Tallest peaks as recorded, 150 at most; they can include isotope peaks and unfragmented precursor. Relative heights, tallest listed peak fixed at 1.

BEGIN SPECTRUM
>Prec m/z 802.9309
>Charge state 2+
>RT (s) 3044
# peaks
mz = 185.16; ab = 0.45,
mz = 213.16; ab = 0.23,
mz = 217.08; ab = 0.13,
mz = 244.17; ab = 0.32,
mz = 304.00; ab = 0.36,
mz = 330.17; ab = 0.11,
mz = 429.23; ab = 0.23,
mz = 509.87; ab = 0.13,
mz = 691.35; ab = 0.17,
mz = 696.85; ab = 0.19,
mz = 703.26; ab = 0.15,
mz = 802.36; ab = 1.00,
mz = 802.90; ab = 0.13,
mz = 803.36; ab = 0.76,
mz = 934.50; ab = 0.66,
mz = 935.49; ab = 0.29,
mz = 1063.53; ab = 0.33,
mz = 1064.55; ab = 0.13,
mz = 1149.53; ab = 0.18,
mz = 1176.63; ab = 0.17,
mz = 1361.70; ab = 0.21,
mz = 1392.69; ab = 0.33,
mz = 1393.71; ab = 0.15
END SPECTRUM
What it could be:
1. LVSEIEPEVHEVPK - 90%
Modifications: none; Elemental formula: C72H117N17O24; Calculated monoisotopic mass: 1603.8457 Da; Cleavages seen: 5 of 13; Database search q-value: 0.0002; Source protein: RD3 domain-containing protein (wu:fk56e01, A3KNK2); Position in protein: 105-118; Protein's organism: Danio rerio; Observed mass: 1603.847 Da; Residues the ladder does not order: L1-V2, S3-E4, P7-V12, P13-K14
Annotated peaks: 244.17 y2, 934.50 y8, 1063.53 y9, 1176.63 y10, 1392.69 y12, 696.85 y12 2+, 213.16 b2, 429.23 b4, 1361.70 b12, 185.16 a2, 217.08 internal SE, 330.17 internal SEI, 1393.71 y12 isotope

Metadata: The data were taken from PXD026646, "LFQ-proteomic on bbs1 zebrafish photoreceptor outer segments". Sample origin: Danio rerio. Sample details: material: photoreceptor outer segments (retina); genotype: bbs1 knockout; time: adult, 5 months; extract: sucrose gradient enriched outer segments. The proteins were cleaved with trypsin. Peptides were fragmented with HCD and the spectra were recorded on Q Exactive HF.